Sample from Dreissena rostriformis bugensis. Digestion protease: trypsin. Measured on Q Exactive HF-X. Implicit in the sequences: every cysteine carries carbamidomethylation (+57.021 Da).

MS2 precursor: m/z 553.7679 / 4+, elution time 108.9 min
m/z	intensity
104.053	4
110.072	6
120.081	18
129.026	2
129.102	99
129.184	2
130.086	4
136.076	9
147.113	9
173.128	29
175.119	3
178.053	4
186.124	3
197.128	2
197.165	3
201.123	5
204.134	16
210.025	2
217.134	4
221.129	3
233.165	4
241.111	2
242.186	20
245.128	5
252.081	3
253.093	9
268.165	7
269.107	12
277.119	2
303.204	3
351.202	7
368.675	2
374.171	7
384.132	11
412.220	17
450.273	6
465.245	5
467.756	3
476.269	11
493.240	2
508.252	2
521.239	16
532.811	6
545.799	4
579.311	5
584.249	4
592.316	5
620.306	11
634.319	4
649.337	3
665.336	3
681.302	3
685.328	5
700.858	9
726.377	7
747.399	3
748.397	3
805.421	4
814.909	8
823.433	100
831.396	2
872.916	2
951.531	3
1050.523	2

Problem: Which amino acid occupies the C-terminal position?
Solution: It is lysine (K).

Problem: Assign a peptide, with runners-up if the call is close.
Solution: SIMHDPMAMRPFLGYNFGK
Estimated probability: 99%

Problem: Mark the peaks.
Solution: 147.113 y1; 204.134 y2; 351.202 y3; 465.245 y4; 685.328 y6; 665.336 y11(2+); 700.858 y12(2+); 814.909 y14(2+); 201.123 b2; 584.249 b5; 681.302 b6; 129.102 y1-18; 130.086 y1-17; 186.124 y2-18; 173.128 a2; 384.132 internal MHD; 104.053 imm(M); 110.072 imm(H); 120.081 imm(F); 136.076 imm(Y)

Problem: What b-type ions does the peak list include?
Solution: b2, b5 and b6.